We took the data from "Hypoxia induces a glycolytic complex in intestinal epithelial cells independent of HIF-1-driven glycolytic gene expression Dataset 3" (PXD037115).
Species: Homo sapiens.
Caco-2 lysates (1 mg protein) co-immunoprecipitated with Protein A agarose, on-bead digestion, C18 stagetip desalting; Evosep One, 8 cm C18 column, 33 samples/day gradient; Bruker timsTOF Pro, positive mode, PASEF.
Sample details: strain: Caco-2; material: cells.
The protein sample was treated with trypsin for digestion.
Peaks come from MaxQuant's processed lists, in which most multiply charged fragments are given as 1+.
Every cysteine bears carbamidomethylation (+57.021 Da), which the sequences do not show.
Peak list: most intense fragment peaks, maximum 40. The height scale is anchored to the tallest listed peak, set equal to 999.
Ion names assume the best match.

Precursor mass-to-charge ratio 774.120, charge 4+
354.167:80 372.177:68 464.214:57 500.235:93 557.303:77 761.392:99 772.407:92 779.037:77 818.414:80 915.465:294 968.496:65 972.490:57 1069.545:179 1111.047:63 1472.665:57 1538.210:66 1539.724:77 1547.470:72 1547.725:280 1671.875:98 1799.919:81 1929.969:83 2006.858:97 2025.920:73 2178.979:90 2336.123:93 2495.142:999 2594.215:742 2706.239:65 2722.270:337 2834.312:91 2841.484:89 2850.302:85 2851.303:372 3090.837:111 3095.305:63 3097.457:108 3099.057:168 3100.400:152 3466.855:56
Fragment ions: no assignments
Potential peptides: no confident match
Precursor neutral mass: 3092.451 Da